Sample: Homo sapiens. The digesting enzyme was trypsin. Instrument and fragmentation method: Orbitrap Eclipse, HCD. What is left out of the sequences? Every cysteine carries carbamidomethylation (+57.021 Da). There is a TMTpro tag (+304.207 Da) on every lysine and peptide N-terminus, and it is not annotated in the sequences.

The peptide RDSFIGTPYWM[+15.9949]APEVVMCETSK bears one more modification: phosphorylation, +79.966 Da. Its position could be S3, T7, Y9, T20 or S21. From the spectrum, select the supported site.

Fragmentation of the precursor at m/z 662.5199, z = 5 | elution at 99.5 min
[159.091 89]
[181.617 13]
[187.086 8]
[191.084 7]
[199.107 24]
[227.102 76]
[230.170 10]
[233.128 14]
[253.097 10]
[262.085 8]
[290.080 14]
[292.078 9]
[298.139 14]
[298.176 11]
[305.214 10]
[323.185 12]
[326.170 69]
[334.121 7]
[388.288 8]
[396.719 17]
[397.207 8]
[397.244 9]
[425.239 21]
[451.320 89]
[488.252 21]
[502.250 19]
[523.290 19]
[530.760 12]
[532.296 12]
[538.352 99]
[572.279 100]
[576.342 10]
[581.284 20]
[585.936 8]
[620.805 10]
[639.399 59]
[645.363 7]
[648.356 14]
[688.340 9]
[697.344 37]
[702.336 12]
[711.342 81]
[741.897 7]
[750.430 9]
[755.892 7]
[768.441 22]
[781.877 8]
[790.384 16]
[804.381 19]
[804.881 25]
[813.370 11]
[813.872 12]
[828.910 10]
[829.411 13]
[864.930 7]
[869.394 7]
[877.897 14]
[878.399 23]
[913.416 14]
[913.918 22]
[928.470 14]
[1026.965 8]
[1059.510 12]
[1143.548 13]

The site is S3: RDS[+79.9663]FIGTPYWM[+15.9949]APEVVMCETSK. Looking at b5(2+) at 502.250 and b6(2+) at 530.760, the match is with S3, not with T7. Ion evidence (b5(2+) at 502.250, b6(2+) at 530.760 and b7(2+) at 581.284) fits S3, not Y9. The signal assigned to y3 at 639.399, b9(2+) at 711.342 and y4 at 768.441 is compatible with S3 and not with T20.

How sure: 99%
Peaks accounted for:
ion	m/z
y1	451.320
y2	538.352
y3	639.399
y4	768.441
y5	928.470
y6	1059.510
b2	576.342
b5(2+)	502.250
b6(2+)	530.760
b7(2+)	581.284
b9(2+)	711.342
b10(2+)	804.381
b11(2+)	877.897
b12(2+)	913.416
y4-H2O	750.430
b3-H3PO4	645.363
b3-H3PO4(2+)	323.185
b4-H3PO4(2+)	396.719
b7-H2O	1143.548
b7-H3PO4(2+)	532.296
b7-H2O(2+)	572.279
b8-H2O(2+)	620.805
b9-H2O(2+)	702.336
b11-H3PO4(2+)	828.910
b11-NH3(2+)	869.394
TP internal	199.107
PE internal	227.102
CE-CO internal	262.085
CE internal	290.080
MC internal	292.078
APE internal	298.139
PEV internal	326.170
WM[+15.9949] internal	334.121
APEV internal	397.207
PEVV internal	425.239
imm(W)	159.091
cleaved tag	305.214
b10(2+) M+1	804.881
b11-H3PO4(2+) M+1	829.411
b11(2+) M+1	878.399
b12(2+) M+1	913.918